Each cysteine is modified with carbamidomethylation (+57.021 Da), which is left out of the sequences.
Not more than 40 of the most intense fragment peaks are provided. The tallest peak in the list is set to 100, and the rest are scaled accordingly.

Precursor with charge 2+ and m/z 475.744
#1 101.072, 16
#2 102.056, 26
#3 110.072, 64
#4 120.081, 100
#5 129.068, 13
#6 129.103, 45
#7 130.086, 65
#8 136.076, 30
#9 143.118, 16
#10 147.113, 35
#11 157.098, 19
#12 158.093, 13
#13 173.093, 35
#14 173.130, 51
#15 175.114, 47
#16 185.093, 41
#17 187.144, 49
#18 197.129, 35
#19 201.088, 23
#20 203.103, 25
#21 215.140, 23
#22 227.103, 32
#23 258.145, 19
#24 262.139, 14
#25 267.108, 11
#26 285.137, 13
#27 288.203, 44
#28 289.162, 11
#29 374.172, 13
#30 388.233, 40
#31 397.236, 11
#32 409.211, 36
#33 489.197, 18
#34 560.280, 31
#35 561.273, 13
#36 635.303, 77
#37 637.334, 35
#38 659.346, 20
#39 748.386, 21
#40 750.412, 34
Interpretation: TTLPEFDK (confidence 99%)
Elemental formula: C43H67N9O15
Calculated mass: 949.4757 Da
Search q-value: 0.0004
Observed mass: 949.473 Da
Residues the ladder does not order: P4-E5
Peaks accounted for: 147.113 = y1, 262.139 = y2, 409.211 = y3, 635.303 = y5, 748.386 = y6, 203.103 = b2, 129.103 = y1-H2O, 130.086 = y1-NH3, 185.093 = b2-H2O, 374.172 = internal-PEF, 489.197 = internal-PEFD, 102.056 = imm E, 120.081 = imm F

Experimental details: Source organism: Rattus norvegicus. Protease: trypsin. The instrument in this experiment was Q Exactive HF-X. Fragments with a clear isotope pattern were recalculated as singly charged ions.